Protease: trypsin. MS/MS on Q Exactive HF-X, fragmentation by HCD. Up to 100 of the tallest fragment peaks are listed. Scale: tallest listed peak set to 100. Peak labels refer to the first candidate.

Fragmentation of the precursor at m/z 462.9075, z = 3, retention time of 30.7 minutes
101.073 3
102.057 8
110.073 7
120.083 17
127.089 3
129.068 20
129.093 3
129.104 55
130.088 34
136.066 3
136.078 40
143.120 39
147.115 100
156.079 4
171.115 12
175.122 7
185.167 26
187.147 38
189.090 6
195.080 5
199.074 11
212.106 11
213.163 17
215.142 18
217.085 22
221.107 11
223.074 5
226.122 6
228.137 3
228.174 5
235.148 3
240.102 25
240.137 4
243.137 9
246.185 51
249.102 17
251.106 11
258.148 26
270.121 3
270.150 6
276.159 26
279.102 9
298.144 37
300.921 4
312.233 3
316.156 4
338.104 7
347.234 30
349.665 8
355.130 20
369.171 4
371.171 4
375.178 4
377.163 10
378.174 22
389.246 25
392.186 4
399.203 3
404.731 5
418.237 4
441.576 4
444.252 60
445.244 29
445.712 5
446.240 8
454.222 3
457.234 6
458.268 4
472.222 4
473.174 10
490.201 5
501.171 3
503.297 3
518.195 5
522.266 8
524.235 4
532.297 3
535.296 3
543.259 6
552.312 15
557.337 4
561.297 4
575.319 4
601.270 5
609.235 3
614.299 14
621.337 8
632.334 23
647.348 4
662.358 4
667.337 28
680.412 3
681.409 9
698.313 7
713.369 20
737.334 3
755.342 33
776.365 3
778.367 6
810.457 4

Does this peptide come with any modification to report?
Yes. Reportable: cyclisation to pyroglutamate on the N-terminus and oxidation on M9.

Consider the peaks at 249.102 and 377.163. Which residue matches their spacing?
That is a gap of 128.061, so it matches glutamine (Q) (residue mass 128.059).

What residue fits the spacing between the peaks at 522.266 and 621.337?
The step is 99.071; valine (V) has residue mass 99.068 and matches it.

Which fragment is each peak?
147.115 y1
246.185 y2
522.266 y4
621.337 y5
249.102 b2
377.163 b3
524.235 b4
129.104 y1-H2O
130.088 y1-NH3
228.174 y2-H2O
458.268 y4-CH4SO
557.337 y5-CH4SO
561.297 y9-NH3(2+)
375.178 b6-NH3(2+)
221.107 a2
441.576 parent-CH4SO(3+)
457.234 parent-NH3(3+)
101.073 Imm-Q
102.057 Imm-E
110.073 Imm-H
120.083 Imm-F

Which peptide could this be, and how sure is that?
1. [-17.0265]-QHQFNKVEM[+15.9949]VK (prob. 98%)

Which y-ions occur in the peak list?
y1, y2, y4 and y5.

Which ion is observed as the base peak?
m/z 147.115 corresponds to y1, i.e. the last residue (K), charge 1+.